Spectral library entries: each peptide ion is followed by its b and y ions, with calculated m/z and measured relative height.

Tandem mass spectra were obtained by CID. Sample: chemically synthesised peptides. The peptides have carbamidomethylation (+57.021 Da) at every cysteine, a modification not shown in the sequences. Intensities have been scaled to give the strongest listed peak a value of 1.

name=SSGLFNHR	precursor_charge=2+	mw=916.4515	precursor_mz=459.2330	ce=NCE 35
#m/z,RelativeIntensity,Ion
830.427,0.026,y7
743.395,0.333,y6
743.347,0.333,b7
686.373,0.083,y5
606.288,0.015,b6
573.289,1.000,y4
492.245,0.059,b5
426.221,0.424,y3
415.717,0.331,y7++
372.201,0.940,y6++
372.177,0.940,b7++
345.177,0.163,b4
343.690,0.136,y5++
312.178,0.191,y2
287.148,0.044,y4++
232.093,0.209,b3
175.119,0.249,y1
175.071,0.249,b2

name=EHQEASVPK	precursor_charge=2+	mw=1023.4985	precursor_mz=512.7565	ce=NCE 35
#m/z,RelativeIntensity,Ion
895.463,0.138,y8
878.400,0.135,b8
781.348,0.163,b7
758.404,1.000,y7
682.279,0.201,b6
630.346,0.208,y6
595.247,0.047,b5
524.210,0.091,b4
448.235,0.606,y8++
439.704,0.230,b8++
430.266,0.400,y4
395.167,0.123,b3
391.177,0.060,b7++
343.234,0.058,y3
298.127,0.035,b5++
267.109,0.123,b2
251.155,0.109,y5++
244.166,0.310,y2
215.637,0.053,y4++
147.113,0.062,y1

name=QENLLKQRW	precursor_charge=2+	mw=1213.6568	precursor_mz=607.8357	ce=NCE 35
#m/z,RelativeIntensity,Ion
1086.605,0.015,y8
1010.574,0.029,b8
957.563,0.302,y7
854.473,0.049,b7
843.520,0.149,y6
730.436,0.498,y5
726.414,0.038,b6
617.352,0.681,y4
543.806,0.138,y8++
505.791,1.000,b8++
489.257,0.810,y3
485.235,0.083,b4
479.285,0.738,y7++
422.264,0.040,y6++
372.151,0.102,b3
361.198,0.203,y2
309.180,0.006,y4++
258.108,0.096,b2
205.097,0.028,y1

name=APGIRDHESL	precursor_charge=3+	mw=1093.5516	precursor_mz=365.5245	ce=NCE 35
#m/z,RelativeIntensity,Ion
926.469,0.001,y8
869.448,0.001,y7
756.363,0.001,y6
747.390,0.001,b7
610.331,0.001,b6
600.262,0.003,y5
512.265,1.000,y9++
495.304,0.003,b5
485.235,0.009,y4
482.236,0.247,b9++
463.738,0.780,y8++
438.720,0.082,b8++
435.227,0.005,y7++
378.685,0.004,y6++
374.198,0.032,b7++
348.177,0.021,y3
305.669,0.002,b6++
248.156,0.001,b5++
243.121,0.001,y4++
226.119,0.001,b3
219.134,0.032,y2
169.097,0.048,b2
132.102,0.032,y1
110.071,0.001,imm(H)

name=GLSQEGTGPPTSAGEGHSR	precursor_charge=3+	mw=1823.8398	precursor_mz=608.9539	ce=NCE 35
#m/z,RelativeIntensity,Ion
1369.623,0.001,b15
1240.580,0.001,b14
1183.559,0.001,b13
1152.539,0.001,y12
1112.522,0.001,b12
1095.518,0.003,y11
1025.490,0.002,b11
998.465,0.006,y10
924.442,0.001,b10
901.412,0.005,y9
884.416,0.001,y18++
827.874,0.217,y17++
827.389,0.001,b9
825.871,0.003,b18++
800.365,0.014,y8
784.358,0.085,y16++
782.355,0.006,b17++
730.337,0.038,b8
720.329,0.458,y15++
713.333,0.039,y7
673.315,0.048,b7
655.808,1.000,y14++
642.295,0.032,y6
627.297,0.093,y13++
585.274,0.014,y5
576.773,0.303,y12++
572.267,0.023,b6
548.263,0.240,y11++
515.246,0.129,b5
499.736,0.022,y10++
456.231,0.015,y4
451.210,0.005,y9++
400.686,0.011,y8++
399.210,0.006,y3
386.203,0.019,b4
357.170,0.006,y7++
321.651,0.008,y6++
293.141,0.001,y5++
262.151,0.006,y2
258.145,0.017,b3
228.619,0.002,y4++
200.109,0.001,y3++
175.119,0.001,y1
171.113,0.001,b2